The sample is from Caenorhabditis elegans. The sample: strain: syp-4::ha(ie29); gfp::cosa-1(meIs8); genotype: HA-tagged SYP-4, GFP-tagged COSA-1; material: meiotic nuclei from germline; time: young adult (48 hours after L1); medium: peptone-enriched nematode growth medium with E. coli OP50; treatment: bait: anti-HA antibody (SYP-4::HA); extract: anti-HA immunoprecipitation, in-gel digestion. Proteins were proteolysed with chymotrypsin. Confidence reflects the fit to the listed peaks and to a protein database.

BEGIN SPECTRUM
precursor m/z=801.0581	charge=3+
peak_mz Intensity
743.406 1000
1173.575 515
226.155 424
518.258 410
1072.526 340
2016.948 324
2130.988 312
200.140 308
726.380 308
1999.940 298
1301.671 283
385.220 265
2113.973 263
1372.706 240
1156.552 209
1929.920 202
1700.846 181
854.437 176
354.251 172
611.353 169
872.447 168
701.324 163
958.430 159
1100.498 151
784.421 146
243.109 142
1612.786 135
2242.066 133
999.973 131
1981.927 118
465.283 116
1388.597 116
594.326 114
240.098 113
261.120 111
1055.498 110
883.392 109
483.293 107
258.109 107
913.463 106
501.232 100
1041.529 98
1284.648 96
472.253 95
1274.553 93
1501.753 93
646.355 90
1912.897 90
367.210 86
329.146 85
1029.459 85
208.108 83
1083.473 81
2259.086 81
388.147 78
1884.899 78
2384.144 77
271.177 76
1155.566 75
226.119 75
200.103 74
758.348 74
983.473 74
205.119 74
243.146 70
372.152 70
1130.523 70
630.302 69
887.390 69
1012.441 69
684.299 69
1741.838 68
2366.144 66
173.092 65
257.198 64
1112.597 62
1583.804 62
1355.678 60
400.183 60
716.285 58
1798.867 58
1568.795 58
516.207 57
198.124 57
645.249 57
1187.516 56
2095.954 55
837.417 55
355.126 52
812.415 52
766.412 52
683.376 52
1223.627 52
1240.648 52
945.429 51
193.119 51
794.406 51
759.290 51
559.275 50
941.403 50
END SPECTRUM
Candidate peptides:
  AAKNSGGDAQEAKTAEEPKKEQN	high
Modified residues: none; Precursor error: +0.3 ppm; Bond coverage: 15 of 22; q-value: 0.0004; Measured neutral mass: 2400.152 Da; Residues whose order the peaks leave open: G6-D8, A9-Q10, A15-E16, K20-E21, Q22-N23
Identified fragments: 173.092 -> int TA, 200.103 -> int AQ, 200.140 -> int AK, 226.155 -> int PK, 240.098 -> int QE-H2O, 243.109 -> y2-H2O+, 243.146 -> int KN, 257.198 -> int KK, 258.109 -> int QE, 261.120 -> y2+, 271.177 -> b3+, 329.146 -> int AQE, 354.251 -> int PKK, 367.210 -> b4-H2O+, 372.152 -> y3-H2O+, 385.220 -> b4+, 400.183 -> int AQEA, 472.253 -> b5+, 483.293 -> int EPKK, 501.232 -> y4-NH3+, 518.258 -> y4+, 611.353 -> int PKKEQ, 646.355 -> y5+, 684.299 -> b8-NH3+, 701.324 -> b8+, 726.380 -> y6-NH3+, 743.406 -> y6+, 854.437 -> y7-H2O+, 872.447 -> y7+, 883.392 -> b10-NH3+, 983.473 -> y8-H2O+, 999.973 -> y19-H2O++, 1012.441 -> b11-NH3+, 1029.459 -> b11+, 1055.498 -> y9-NH3+, 1072.526 -> y9+, 1083.473 -> b12-NH3+, 1100.498 -> b12+, 1155.566 -> y10-H2O+, 1156.552 -> y10-NH3+, 1173.575 -> y10+, 1284.648 -> y11-NH3+, 1301.671 -> y11+, 1355.678 -> y12-NH3+, 1372.706 -> y12+, 1501.753 -> y13+, 1612.786 -> y14-NH3+, 1700.846 -> y15+, 1912.897 -> y18-NH3+, 1929.920 -> y18+, 1999.940 -> y19-NH3+, 2016.948 -> y19+, 2113.973 -> y20-NH3+, 2130.988 -> y20+, 2242.066 -> y21-NH3+, 2259.086 -> y21+